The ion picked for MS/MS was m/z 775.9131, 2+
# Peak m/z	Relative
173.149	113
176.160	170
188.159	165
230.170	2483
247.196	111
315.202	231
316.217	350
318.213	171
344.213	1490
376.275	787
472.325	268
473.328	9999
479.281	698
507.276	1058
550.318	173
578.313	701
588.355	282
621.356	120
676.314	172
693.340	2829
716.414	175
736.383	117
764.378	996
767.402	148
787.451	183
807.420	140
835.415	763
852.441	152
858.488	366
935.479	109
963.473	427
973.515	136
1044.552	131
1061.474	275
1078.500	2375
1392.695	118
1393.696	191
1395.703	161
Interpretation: (tmt)-NYADAAQDPK(tmt)
P(correct): 0.99
Modified residues: a TMT 6/10/11-plex tag on the N-terminus and a TMT 6/10/11-plex tag on K10
Calculated mass: 1549.8142 Da
Precursor mass error: -1.7 ppm
Bonds covered: 9 of 9
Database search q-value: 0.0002
Neutral mass: 1549.812 Da
Residues whose order the peaks leave open: none
Ions assigned: 230.170: whole tag | 316.217: a1 | 344.213: b1 | 376.275: y1 | 473.328: y2 | 479.281: a2 | 507.276: b2 | 550.318: a3 | 578.313: b3 | 588.355: y3 | 676.314: b4-NH3 | 693.340: b4 | 716.414: y4 | 736.383: a5 | 764.378: b5 | 767.402: precursor-NH3^2+ | 787.451: y5 | 807.420: a6 | 835.415: b6 | 858.488: y6 | 935.479: a7 | 963.473: b7 | 973.515: y7 | 1044.552: y8 | 1061.474: b8-NH3 | 1078.500: b8

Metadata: The analysed material came from Drosophila melanogaster. Experimental condition: run type: fraction series; strain: w1118; material: thorax (skeletal muscle), male; mixed conditions: age 1 week and 8 weeks; fraction: 5. Digestion of the proteins employed trypsin. Spectra from Orbitrap Fusion, fragmentation method HCD.